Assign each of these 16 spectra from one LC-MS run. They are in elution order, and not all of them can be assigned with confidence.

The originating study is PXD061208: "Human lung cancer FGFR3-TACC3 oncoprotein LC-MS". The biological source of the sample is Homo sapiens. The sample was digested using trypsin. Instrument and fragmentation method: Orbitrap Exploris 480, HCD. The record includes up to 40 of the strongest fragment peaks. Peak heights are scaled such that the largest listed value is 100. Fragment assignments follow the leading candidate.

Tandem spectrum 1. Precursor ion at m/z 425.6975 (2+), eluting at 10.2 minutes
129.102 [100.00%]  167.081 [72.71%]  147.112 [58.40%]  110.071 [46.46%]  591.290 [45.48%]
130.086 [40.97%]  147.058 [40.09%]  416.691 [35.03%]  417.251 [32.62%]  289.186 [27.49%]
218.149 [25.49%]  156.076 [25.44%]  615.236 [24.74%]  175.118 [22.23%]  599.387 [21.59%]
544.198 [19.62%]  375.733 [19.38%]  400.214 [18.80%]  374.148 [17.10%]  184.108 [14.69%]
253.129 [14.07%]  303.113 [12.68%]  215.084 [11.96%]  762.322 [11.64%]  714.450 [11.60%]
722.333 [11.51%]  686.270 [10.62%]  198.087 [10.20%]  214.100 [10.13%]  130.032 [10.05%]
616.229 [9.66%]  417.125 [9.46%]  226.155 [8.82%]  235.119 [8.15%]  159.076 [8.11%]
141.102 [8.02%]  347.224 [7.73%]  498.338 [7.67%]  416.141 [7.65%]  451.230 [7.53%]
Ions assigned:
* 147.112 = y1
* 218.149 = y2
* 289.186 = y3
* 591.290 = y5
* 722.333 = y6
* 129.102 = y1-H2O
* 130.086 = y1-NH3
* 400.214 = y4-NH3
* 416.141 = b3-H2O
* 417.125 = b3-NH3
* 544.198 = b4-H2O
* 615.236 = b5-H2O
* 686.270 = b6-H2O
* 416.691 = parent-H2O^2+
* 303.113 = internal C[+71.0371]Q
* 374.148 = internal C[+71.0371]QA
Best candidate: QMC[+71.0371]QAAK
ID confidence: 90%
Source protein: Exosome RNA helicase MTR4 (MTREX, P42285)
Location: 1006-1012

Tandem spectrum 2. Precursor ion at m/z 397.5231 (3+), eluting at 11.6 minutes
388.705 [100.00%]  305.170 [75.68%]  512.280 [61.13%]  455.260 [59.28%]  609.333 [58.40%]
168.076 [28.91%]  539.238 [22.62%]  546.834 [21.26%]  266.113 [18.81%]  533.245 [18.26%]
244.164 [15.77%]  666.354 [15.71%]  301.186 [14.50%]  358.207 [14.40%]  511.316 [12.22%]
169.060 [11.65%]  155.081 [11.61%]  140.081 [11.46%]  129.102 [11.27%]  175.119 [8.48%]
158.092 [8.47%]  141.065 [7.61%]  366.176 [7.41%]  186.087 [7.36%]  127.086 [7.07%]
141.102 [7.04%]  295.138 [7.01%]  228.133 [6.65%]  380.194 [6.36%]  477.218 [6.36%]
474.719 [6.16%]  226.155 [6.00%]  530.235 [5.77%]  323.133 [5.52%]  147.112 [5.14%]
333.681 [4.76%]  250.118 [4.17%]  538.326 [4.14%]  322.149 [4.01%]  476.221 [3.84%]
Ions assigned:
* 175.119 = y1
* 477.218 = y3
* 474.719 = y7^2+
* 539.238 = y8^2+
* 158.092 = y1-NH3
* 530.235 = y8-H2O^2+
Best candidate: IEREGEC[+71.0371]QR
ID confidence: 90%
Source protein: Poly [ADP-ribose] polymerase 1 (PARP1, P09874)
Location: 839-847
Apparently also in the isolation window: QGPGPGGPK, charge 2, m/z 397.71; its peaks: y1 147.112, b2 186.087, y2 244.164, y3 301.186, y4 358.207, y5 455.260, y6 512.280, y7 609.333, y8 666.354

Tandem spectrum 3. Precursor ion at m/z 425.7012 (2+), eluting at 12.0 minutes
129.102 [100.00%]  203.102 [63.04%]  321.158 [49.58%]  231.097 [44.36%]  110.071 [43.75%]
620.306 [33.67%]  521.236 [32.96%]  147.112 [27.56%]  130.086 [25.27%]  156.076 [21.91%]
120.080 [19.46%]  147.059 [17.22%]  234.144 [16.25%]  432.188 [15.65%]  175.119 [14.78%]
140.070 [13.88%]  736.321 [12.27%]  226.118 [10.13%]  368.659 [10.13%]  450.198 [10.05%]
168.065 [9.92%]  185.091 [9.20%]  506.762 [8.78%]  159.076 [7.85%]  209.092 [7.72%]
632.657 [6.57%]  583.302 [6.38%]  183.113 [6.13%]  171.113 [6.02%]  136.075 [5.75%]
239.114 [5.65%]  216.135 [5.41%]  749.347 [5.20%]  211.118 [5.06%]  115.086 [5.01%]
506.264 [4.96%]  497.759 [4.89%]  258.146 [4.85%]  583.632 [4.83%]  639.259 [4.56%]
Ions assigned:
* 147.112 = y1
* 321.158 = y2
* 450.198 = y3
* 521.236 = y4
* 620.306 = y5
* 749.347 = y6
* 231.097 = b2
* 129.102 = y1-H2O
* 130.086 = y1-NH3
* 432.188 = y3-H2O
* 203.102 = a2
* 171.113 = internal VA
Best candidate: TEVAEC[+71.0371]K
ID confidence: 90%
Source protein: General transcription factor 3C polypeptide 4 (GTF3C4, Q9UKN8)
Location: 124-130

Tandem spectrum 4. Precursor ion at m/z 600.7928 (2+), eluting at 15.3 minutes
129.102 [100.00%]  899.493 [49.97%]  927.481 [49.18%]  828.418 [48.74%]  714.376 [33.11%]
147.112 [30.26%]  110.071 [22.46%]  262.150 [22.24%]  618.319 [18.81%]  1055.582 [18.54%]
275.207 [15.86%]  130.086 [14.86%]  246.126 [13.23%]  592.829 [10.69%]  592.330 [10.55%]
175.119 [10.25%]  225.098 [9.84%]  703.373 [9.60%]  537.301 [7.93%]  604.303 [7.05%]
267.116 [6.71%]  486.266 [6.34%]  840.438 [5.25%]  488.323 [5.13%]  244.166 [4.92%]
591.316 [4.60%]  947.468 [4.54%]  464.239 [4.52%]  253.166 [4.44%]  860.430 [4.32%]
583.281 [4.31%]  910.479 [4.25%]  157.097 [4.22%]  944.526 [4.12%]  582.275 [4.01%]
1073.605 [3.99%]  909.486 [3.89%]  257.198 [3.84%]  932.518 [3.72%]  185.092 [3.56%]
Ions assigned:
* 175.119 = y1
* 262.150 = y2
* 604.303 = y5
* 703.373 = y6
* 840.438 = y7
* 464.239 = y8^2+
* 246.126 = a2
* 110.071 = immonium H
Best candidate: C[+71.0371]VSHVQVDSR
ID confidence: 90%
Source protein: Tudor domain-containing protein 3 (TDRD3, Q9H7E2)
Location: 98-107
Apparently also in the isolation window: LRSEIDNVKK, charge 2, m/z 601.35; its peaks: y1 147.112, y2 275.207, b4 486.266, b6 714.376, b7 828.418, b9 1055.582

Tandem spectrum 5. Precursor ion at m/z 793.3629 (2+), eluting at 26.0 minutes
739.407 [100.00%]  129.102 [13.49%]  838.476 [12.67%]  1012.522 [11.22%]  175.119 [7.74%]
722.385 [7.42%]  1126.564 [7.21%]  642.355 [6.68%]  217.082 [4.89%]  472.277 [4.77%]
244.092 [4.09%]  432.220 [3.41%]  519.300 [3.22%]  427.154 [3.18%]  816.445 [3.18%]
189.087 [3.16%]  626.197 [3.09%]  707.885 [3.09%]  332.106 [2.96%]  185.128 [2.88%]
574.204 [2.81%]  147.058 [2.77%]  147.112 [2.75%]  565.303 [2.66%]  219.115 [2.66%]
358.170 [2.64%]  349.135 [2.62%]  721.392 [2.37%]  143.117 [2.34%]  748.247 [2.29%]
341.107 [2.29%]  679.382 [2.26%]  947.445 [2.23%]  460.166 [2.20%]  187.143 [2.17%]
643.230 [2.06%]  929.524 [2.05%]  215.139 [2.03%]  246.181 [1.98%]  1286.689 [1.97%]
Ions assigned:
* 175.119 = y1
* 432.220 = y3
* 642.355 = y5
* 739.407 = y6
* 838.476 = y7
* 1012.522 = y8
* 1126.564 = y9
* 217.082 = b2
* 332.106 = b3
* 460.166 = b4
* 574.204 = b5
* 748.247 = b6
* 721.392 = y6-H2O
* 722.385 = y6-NH3
* 189.087 = a2
* 244.092 = internal DQ
Best candidate: SEDQNC[+71.0371]VPPLQER
ID confidence: 90%
Source protein: Protein PRRC2B (PRRC2B, Q5JSZ5)
Location: 721-733

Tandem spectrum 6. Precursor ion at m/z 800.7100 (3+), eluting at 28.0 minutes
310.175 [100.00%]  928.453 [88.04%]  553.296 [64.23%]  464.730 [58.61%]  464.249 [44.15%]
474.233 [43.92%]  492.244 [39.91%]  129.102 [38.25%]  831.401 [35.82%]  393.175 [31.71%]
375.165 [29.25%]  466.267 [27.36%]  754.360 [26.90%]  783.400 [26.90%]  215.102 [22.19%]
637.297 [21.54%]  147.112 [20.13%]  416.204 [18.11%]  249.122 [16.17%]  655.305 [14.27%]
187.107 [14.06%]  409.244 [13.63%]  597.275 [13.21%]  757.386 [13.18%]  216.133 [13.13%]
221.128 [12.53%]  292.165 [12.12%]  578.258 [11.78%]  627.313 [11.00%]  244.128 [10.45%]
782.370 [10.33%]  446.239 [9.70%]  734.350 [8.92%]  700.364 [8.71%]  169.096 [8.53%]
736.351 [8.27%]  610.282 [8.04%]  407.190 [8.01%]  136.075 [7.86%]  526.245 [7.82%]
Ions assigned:
* 147.112 = y1
* 578.258 = y4
* 734.350 = y6
* 831.401 = y7
* 416.204 = y7^2+
* 928.453 = y8
* 464.730 = y8^2+
* 215.102 = b2
* 129.102 = y1-H2O
* 187.107 = a2
Best candidate: VDSDSSKPPETLTDPPGVC[+71.0371]QEK
ID confidence: 90%
Source protein: Protein PRRC2C (PRRC2C, Q9Y520)
Location: 2842-2863

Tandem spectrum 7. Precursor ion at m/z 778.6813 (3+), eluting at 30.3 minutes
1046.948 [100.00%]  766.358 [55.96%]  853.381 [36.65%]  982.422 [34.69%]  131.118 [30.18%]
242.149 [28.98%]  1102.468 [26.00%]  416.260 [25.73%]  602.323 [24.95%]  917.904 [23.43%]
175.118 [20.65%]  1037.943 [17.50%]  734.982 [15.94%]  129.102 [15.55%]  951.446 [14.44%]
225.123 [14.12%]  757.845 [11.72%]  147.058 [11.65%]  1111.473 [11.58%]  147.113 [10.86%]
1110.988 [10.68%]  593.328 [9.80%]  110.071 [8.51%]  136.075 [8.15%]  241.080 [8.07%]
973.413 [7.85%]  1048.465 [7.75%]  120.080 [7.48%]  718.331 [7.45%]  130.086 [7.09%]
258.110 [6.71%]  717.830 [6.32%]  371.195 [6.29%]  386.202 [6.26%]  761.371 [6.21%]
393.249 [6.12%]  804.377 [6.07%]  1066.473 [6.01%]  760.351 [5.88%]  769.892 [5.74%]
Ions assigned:
* 175.118 = y1
* 416.260 = y3
* 602.323 = y5
* 804.377 = y7
* 951.446 = y8
* 1066.473 = y9
* 717.830 = y12^2+
* 766.358 = y13^2+
* 853.381 = y14^2+
* 917.904 = y15^2+
* 982.422 = y16^2+
* 1046.948 = y17^2+
* 1110.988 = y18^2+
* 242.149 = b2
* 371.195 = b3
* 1048.465 = y9-H2O
* 757.845 = y13-NH3^2+
* 973.413 = y16-H2O^2+
* 1037.943 = y17-H2O^2+
* 1102.468 = y18-NH3^2+
* 225.123 = b2-NH3
* 120.080 = immonium F
* 718.331 = y12^2+ 13C
Best candidate: IQEEEC[+71.0371]PPRDDFSDADQLR
ID confidence: 90%
Source protein: NEDD4 family-interacting protein 2 (NDFIP2, Q9NV92)
Location: 208-226

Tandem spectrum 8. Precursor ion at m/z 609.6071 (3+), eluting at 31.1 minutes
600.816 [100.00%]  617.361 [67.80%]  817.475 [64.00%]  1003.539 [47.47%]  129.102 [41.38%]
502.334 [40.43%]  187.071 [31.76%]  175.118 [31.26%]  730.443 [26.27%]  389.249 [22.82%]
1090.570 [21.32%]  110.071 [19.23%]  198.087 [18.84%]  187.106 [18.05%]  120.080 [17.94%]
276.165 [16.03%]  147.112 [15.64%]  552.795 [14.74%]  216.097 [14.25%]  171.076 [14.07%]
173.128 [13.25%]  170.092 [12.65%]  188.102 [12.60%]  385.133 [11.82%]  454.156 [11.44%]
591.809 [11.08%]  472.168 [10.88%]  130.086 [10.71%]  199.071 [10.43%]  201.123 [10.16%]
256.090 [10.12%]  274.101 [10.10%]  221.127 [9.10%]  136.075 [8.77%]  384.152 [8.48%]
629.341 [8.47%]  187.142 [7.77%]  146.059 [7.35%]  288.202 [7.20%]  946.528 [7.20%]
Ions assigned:
* 175.118 = y1
* 187.106 = a2
* 110.071 = immonium H
* 120.080 = immonium F
* 136.075 = immonium Y
Best candidate: DVMGSSAGAGSGEFHVYR
ID confidence: 60%

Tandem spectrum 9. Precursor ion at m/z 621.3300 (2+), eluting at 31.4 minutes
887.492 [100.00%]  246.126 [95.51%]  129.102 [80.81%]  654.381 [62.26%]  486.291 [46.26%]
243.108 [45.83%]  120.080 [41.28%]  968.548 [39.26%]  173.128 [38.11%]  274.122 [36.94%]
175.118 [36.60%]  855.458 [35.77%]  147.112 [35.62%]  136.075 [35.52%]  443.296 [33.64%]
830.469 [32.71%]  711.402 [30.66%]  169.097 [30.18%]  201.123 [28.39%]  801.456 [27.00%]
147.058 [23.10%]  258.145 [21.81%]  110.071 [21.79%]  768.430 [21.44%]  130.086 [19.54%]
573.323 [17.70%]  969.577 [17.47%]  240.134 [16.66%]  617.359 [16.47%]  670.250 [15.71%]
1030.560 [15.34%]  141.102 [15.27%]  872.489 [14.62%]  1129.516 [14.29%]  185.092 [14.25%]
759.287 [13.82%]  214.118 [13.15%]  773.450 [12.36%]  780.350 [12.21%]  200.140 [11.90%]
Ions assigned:
* 147.112 = y1
* 711.402 = y6
* 768.430 = y7
* 855.458 = y8
* 968.548 = y9
* 274.122 = b2
* 129.102 = y1-H2O
* 130.086 = y1-NH3
* 258.145 = y2-H2O
* 147.058 = a1
* 246.126 = a2
Best candidate: C[+71.0371]VLSGPPQLEK
ID confidence: 90%
Source protein: Zinc phosphodiesterase ELAC protein 2 (ELAC2, Q9BQ52)
Location: 136-146

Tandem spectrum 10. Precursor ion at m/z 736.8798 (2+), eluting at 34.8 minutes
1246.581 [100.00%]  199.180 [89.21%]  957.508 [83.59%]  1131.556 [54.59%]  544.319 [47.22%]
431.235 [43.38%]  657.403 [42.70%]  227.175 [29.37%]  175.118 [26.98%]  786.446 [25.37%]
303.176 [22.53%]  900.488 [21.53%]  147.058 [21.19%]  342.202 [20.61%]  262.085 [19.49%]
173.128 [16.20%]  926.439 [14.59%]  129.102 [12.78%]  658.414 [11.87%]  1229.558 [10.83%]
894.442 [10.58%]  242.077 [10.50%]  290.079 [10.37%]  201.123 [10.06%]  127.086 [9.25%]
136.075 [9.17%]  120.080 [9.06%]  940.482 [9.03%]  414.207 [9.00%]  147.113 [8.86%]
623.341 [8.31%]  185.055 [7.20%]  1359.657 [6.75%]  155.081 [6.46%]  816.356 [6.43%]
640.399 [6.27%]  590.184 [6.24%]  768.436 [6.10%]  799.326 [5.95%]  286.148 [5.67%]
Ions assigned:
* 175.118 = y1
* 303.176 = y2
* 431.235 = y3
* 544.319 = y4
* 657.403 = y5
* 786.446 = y6
* 900.488 = y7
* 957.508 = y8
* 1131.556 = y9
* 1246.581 = y10
* 1359.657 = y11
* 227.175 = b2
* 342.202 = b3
* 816.356 = b7
* 286.148 = y2-NH3
* 414.207 = y3-NH3
* 768.436 = y6-H2O
* 940.482 = y8-NH3
* 1229.558 = y10-NH3
* 799.326 = b7-NH3
* 199.180 = a2
* 262.085 = internal DC[+71.0371]-CO
* 290.079 = internal DC[+71.0371]
Best candidate: LLDC[+71.0371]GNELLQQR
ID confidence: 90%
Source protein: RecQ-like DNA helicase BLM (BLM, P54132)
Location: 393-404

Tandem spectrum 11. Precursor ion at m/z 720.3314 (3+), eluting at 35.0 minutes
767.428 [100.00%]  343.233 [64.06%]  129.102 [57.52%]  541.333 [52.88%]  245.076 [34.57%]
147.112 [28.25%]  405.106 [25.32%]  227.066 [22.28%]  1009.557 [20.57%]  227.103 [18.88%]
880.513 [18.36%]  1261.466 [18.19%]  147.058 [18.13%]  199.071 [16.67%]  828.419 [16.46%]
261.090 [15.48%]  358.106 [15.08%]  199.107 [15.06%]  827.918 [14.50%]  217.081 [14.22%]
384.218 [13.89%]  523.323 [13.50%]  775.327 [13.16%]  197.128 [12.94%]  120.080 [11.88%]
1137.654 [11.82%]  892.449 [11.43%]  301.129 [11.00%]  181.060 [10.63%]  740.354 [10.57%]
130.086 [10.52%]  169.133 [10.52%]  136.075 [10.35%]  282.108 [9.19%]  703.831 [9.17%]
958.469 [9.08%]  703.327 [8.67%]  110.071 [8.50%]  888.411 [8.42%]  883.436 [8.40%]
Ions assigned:
* 147.112 = y1
* 343.233 = y3
* 541.333 = y5
* 767.428 = y7
* 384.218 = y7^2+
* 880.513 = y8
* 1009.557 = y9
* 1137.654 = y10
* 827.918 = y14^2+
* 892.449 = y15^2+
* 245.076 = b2
* 129.102 = y1-H2O
* 130.086 = y1-NH3
* 523.323 = y5-H2O
* 883.436 = y15-H2O^2+
* 227.066 = b2-H2O
* 358.106 = b3-H2O
* 1261.466 = b10-H2O
* 217.081 = a2
* 169.133 = internal PV-CO
* 197.128 = internal PV
* 199.107 = internal PT
* 227.103 = internal PE
* 261.090 = internal ME
* 405.106 = internal C[+71.0371]DD
* 828.419 = y14^2+ 13C
Best candidate: EDMEC[+71.0371]DDLKELPEPTPVK
ID confidence: 90%
Source protein: Bromodomain adjacent to zinc finger domain protein 1A (BAZ1A, Q9NRL2)
Location: 400-417

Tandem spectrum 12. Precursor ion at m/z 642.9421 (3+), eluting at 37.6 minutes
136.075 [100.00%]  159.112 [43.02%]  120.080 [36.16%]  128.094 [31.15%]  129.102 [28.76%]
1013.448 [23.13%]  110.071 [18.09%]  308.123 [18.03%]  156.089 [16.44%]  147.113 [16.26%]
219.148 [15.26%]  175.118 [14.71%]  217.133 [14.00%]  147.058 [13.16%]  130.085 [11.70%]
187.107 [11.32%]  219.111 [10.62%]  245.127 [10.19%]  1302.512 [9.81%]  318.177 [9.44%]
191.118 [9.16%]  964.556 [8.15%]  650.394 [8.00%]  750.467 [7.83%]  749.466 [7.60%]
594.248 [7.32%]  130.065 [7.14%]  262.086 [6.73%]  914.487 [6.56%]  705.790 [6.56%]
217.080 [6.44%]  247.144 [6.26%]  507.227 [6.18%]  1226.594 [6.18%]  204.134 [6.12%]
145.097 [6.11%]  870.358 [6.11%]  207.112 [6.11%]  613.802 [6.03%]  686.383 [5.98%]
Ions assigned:
* 147.113 = y1
* 1013.448 = y8
* 507.227 = y8^2+
* 594.248 = y9^2+
* 1302.512 = y10
* 308.123 = b3
* 129.102 = y1-H2O
* 130.085 = y1-NH3
* 191.118 = internal AF-CO
* 219.111 = internal AF
* 219.148 = internal FV-CO
* 247.144 = internal FV
* 318.177 = internal AFV
* 110.071 = immonium H
* 120.080 = immonium F
* 136.075 = immonium Y
Best candidate: SGYAFVDC[+71.0371]PDEHWAMK
ID confidence: 90%
Source protein: Insulin-like growth factor 2 mRNA-binding protein 1 (IGF2BP1, Q9NZI8)
Location: 37-52

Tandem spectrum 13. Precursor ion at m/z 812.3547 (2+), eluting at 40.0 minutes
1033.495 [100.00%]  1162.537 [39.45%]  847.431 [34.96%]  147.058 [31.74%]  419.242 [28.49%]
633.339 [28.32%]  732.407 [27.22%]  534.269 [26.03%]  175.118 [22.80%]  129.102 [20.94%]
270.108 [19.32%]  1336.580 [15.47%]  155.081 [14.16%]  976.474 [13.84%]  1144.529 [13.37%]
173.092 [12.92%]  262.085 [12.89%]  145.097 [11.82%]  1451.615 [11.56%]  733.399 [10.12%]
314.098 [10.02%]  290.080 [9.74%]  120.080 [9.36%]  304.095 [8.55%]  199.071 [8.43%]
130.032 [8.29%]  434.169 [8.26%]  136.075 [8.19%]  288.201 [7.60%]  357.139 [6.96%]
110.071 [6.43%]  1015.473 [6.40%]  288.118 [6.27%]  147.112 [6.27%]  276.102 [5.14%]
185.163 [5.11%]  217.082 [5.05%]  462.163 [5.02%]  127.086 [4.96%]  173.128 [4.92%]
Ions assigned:
* 175.118 = y1
* 288.201 = y2
* 419.242 = y3
* 534.269 = y4
* 633.339 = y5
* 732.407 = y6
* 847.431 = y7
* 976.474 = y8
* 1033.495 = y9
* 1162.537 = y10
* 1336.580 = y11
* 1451.615 = y12
* 173.092 = b2
* 288.118 = b3
* 462.163 = b4
* 1144.529 = y10-H2O
* 155.081 = b2-H2O
* 270.108 = b3-H2O
* 145.097 = a2
* 434.169 = a4
* 199.071 = internal TD-H2O
* 217.082 = internal TD
* 262.085 = internal DC[+71.0371]-CO
* 276.102 = internal C[+71.0371]E-CO
* 290.080 = internal DC[+71.0371]
* 304.095 = internal C[+71.0371]E
Best candidate: ATDC[+71.0371]EGEDVVDMLR
ID confidence: 90%
Source protein: Hexokinase HKDC1 (HKDC1, Q2TB90)
Location: 624-637

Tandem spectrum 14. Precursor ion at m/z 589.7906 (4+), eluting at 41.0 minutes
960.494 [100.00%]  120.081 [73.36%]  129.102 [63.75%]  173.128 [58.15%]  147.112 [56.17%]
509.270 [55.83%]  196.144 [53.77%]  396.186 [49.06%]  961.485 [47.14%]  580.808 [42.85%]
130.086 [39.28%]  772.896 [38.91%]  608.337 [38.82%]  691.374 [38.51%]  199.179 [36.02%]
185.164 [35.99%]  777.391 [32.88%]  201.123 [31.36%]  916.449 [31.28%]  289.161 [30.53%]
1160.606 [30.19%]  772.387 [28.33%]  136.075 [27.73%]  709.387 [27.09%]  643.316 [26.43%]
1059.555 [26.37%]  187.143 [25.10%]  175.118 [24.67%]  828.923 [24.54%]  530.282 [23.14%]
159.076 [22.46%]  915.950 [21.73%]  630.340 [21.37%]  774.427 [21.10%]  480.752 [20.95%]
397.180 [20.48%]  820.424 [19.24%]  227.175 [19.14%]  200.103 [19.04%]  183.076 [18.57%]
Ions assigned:
* 175.118 = y1
* 289.161 = y2
* 772.387 = y13^2+
* 828.923 = y14^2+
* 915.950 = y15^2+
* 643.316 = y16^3+
* 200.103 = b2
* 820.424 = y14-NH3^2+
* 183.076 = b2-NH3
* 120.081 = immonium F
* 772.896 = y13^2+ 13C
* 916.449 = y15^2+ 13C
Best candidate: AQTGAPC[+71.0371]LSFDIVRDHLGDNR
ID confidence: 90%
Source protein: Glutamate-rich WD repeat-containing protein 1 (GRWD1, Q9BQ67)
Location: 60-80

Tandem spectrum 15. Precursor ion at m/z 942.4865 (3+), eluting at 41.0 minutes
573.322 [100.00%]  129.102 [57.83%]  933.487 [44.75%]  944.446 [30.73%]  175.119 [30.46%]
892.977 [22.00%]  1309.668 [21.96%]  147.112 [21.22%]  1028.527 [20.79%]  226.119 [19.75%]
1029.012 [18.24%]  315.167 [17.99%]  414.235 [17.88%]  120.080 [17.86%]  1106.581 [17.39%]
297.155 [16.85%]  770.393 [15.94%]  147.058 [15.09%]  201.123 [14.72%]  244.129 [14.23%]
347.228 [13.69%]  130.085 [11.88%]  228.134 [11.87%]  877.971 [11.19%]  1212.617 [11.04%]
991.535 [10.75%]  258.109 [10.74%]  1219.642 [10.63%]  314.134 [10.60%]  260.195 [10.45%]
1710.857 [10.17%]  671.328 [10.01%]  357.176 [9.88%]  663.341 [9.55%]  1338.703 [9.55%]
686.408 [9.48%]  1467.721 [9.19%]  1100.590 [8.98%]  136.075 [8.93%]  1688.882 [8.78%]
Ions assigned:
* 147.112 = y1
* 260.195 = y2
* 347.228 = y3
* 573.322 = y5
* 686.408 = y6
* 991.535 = y9
* 1106.581 = y10
* 1219.642 = y11
* 892.977 = y17^2+
* 1028.527 = y19^2+
* 244.129 = b2
* 315.167 = b3
* 414.235 = b4
* 671.328 = b6
* 770.393 = b7
* 944.446 = b8
* 129.102 = y1-H2O
* 130.085 = y1-NH3
* 226.119 = b2-H2O
* 297.155 = b3-H2O
* 201.123 = internal SL
* 228.134 = internal VQ
* 258.109 = internal QE
* 314.134 = internal PES
* 357.176 = internal VQE
* 120.080 = immonium F
Best candidate: DKAVQEVC[+71.0371]PPPAGDKLDSFAIPESLK
ID confidence: 90%
Source protein: ATP-dependent DNA helicase DDX31 (DDX31, Q9H8H2)
Location: 457-482

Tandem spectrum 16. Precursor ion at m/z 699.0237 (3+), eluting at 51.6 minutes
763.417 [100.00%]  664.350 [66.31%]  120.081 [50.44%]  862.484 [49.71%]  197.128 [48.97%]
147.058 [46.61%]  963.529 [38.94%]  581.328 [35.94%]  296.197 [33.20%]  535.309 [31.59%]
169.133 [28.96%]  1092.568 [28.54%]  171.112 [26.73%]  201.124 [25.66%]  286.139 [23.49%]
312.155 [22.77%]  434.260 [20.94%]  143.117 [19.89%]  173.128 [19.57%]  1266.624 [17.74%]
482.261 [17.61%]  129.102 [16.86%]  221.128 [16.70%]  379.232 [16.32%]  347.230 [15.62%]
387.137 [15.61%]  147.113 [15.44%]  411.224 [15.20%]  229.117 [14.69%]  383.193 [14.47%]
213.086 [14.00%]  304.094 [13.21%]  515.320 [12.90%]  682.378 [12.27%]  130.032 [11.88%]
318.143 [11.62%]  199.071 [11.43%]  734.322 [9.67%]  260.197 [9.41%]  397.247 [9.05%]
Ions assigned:
* 147.113 = y1
* 260.197 = y2
* 347.230 = y3
* 434.260 = y4
* 535.309 = y5
* 664.350 = y6
* 763.417 = y7
* 862.484 = y8
* 963.529 = y9
* 1092.568 = y10
* 1266.624 = y11
* 171.112 = b2
* 286.139 = b3
* 383.193 = b4
* 482.261 = b5
* 581.328 = b6
* 682.378 = b7
* 129.102 = y1-H2O
* 143.117 = a2
* 169.133 = internal PV-CO
* 173.128 = internal VT-CO
* 197.128 = internal PV
* 201.124 = internal VT
* 213.086 = internal DP
* 229.117 = internal VE
* 296.197 = internal PVV
* 304.094 = internal C[+71.0371]E
* 312.155 = internal DPV
* 397.247 = internal PVVT
* 411.224 = internal DPVV
* 120.081 = immonium F
Best candidate: VADPVVTFC[+71.0371]ETVVETSSLK
ID confidence: 90%
Source protein: 116 kDa U5 small nuclear ribonucleoprotein component (EFTUD2, Q15029)
Location: 655-673